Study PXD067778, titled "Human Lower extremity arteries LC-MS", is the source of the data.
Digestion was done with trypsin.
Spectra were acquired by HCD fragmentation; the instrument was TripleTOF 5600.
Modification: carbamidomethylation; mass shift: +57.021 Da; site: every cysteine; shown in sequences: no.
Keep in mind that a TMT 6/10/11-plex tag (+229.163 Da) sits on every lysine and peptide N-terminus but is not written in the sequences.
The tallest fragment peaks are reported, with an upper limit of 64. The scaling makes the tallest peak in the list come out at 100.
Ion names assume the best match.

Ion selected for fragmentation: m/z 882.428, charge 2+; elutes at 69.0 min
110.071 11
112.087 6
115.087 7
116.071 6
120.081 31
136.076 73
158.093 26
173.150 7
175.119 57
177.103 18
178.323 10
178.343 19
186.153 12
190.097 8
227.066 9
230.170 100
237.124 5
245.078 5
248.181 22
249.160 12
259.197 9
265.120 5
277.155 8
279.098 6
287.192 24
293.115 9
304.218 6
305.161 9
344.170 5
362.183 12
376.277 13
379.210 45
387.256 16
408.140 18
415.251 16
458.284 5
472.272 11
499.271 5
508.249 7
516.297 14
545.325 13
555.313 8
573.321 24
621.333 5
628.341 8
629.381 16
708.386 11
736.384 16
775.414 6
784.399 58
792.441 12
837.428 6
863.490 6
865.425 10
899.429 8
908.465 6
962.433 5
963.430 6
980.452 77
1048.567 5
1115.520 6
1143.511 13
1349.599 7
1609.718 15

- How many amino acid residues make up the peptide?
  Residues: 13.

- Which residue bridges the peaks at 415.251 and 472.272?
  The peaks are 57.021 apart, matching glycine (G) with residue mass 57.021.

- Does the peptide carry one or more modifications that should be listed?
  Nope.

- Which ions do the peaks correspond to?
  230.170 is cleaved tag, 980.452 is b7+, 136.076 is imm(Y), 784.399 is y6+, 175.119 is y1+, 379.210 is y3+, 120.081 is imm(F), 158.093 is y1-NH3+, 573.321 is b4+, 287.192 is b1+, 408.140 is internal-YED, 387.256 is a2+, 415.251 is b2+, 736.384 is b5+, 1143.511 is b8+, 545.325 is a4+, 249.160 is internal-YL-CO, 362.183 is y3-NH3+, 472.272 is b3+, 708.386 is a5+, 865.425 is b6+, 305.161 is y2-NH3+, 227.066 is internal-ED-H2O, 259.197 is a1+, 293.115 is internal-YE, 899.429 is y7+, 277.155 is internal-YL, 555.313 is b4-H2O+, 508.249 is y4+, 1349.599 is y11+, 1115.520 is a8+, 112.087 is imm(R-NH3), 837.428 is a6+, 963.430 is b7-NH3+, 279.098 is internal-DY, 962.433 is b7-H2O+, 621.333 is y5+, 245.078 is internal-ED, 237.124 is internal-TY-CO, 265.120 is internal-TY

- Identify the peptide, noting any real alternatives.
  GQGTYEDYLEGFR (prob. 0.99)